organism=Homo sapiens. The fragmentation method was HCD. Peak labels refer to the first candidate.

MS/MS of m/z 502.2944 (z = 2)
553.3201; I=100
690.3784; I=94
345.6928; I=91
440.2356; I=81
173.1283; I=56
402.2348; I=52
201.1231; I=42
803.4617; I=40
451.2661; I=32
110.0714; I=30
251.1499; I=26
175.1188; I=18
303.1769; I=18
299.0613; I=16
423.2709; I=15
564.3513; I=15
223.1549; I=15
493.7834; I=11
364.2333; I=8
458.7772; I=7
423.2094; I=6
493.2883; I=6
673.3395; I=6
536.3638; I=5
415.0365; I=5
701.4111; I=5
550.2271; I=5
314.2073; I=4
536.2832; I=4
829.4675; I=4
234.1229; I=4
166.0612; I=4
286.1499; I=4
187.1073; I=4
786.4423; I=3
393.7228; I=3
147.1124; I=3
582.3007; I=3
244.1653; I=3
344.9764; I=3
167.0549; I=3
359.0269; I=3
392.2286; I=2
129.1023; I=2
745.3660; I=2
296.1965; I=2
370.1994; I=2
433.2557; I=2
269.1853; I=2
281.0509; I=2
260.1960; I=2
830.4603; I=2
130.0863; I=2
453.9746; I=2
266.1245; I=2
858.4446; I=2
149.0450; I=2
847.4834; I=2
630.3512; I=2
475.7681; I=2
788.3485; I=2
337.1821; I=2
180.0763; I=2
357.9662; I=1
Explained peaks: 175.1188: y1+ | 303.1769: y2+ | 440.2356: y3+ | 553.3201: y4+ | 690.3784: y5+ | 345.6928: y5++ | 803.4617: y6+ | 402.2348: y6++ | 458.7772: y7++ | 201.1231: b2+ | 314.2073: b3+ | 451.2661: b4+ | 564.3513: b5+ | 701.4111: b6+ | 829.4675: b7+ | 286.1499: y2-NH3+ | 423.2094: y3-NH3+ | 337.1821: y5-NH3++ | 786.4423: y6-NH3+ | 393.7228: y6-NH3++ | 296.1965: b3-H2O+ | 433.2557: b4-H2O+ | 173.1283: a2+ | 423.2709: a4+ | 493.2883: precursor-H2O++ | 493.7834: precursor-NH3++ | 223.1549: internal LH-CO | 251.1499: internal LH | 266.1245: internal HQ | 364.2333: internal LLH | 110.0714: immonium H
What it could be:
  SLLHIHQR, probability 0.99
PTMs: none; Formula: C44H74N16O11; Theoretical neutral mass: 1002.5723 Da; Precursor error: +1.9 ppm; Matched intensity: 89%; Cleavages seen: 7 of 7; Order taken from the database: none